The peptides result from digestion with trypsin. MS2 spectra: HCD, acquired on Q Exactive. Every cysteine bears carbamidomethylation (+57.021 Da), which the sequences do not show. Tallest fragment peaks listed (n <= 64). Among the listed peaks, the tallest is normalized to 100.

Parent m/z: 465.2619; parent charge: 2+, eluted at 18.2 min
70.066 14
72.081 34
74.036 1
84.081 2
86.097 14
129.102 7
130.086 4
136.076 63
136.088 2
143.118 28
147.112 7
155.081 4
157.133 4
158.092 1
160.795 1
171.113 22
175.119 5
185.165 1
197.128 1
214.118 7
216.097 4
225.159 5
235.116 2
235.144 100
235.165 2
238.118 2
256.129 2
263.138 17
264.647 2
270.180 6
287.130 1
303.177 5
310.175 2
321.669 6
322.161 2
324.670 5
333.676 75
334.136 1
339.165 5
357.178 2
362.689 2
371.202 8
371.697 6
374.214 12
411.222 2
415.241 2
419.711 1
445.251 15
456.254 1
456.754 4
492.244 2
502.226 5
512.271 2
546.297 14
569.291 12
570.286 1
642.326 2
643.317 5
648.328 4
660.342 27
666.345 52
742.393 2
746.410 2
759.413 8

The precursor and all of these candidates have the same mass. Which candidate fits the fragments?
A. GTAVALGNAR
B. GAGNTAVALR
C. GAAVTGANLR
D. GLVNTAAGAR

The answer is D.

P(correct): 99%
Interpreted peaks:
V immonium 72.081
L/I immonium 86.097
a2 143.118
y1-NH3 158.092
b2 171.113
y1 175.119
int VN 214.118
int NT 216.097
y6-H2O²⁺ 264.647
b3 270.180
y3 303.177
y7-H2O²⁺ 321.669
y7-NH3²⁺ 322.161
y8-H2O²⁺ 371.202
y8-NH3²⁺ 371.697
y4 374.214
y5 445.251
p-H2O²⁺ 456.254
y6 546.297
y7-H2O 642.326
y7-NH3 643.317
y7 660.342
y8 759.413